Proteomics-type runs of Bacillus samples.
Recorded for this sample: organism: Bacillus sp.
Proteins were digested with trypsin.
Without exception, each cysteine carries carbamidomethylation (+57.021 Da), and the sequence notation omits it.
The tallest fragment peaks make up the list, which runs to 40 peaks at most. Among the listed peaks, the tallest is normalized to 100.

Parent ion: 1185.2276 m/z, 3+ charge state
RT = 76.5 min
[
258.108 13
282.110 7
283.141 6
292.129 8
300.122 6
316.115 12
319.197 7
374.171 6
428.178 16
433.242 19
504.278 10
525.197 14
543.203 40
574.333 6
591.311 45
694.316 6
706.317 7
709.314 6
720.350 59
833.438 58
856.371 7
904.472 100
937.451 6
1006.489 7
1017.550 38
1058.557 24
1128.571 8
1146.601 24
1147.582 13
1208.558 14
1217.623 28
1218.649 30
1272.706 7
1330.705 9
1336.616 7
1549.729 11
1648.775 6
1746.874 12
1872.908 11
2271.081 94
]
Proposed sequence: GEEQYVFADCAINIAPDSQDLAEIAIESANTAK
Estimated confidence: 90%
Monoisotopic mass: 3552.6566 Da | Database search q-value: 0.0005 | Neutral mass: 3552.661 Da
Explained peaks: 319.197 -> y3, 433.242 -> y4, 504.278 -> y5, 591.311 -> y6, 720.350 -> y7, 833.438 -> y8, 904.472 -> y9, 1017.550 -> y10, 1146.601 -> y11, 1217.623 -> y12, 1330.705 -> y13, 1872.908 -> y18, 316.115 -> b3, 706.317 -> b6, 1128.571 -> y11-18, 258.108 -> EQ internal, 282.110 -> PDS-18 internal, 292.129 -> QY internal, 300.122 -> PDS internal, 428.178 -> PDSQ internal, 543.203 -> PDSQD internal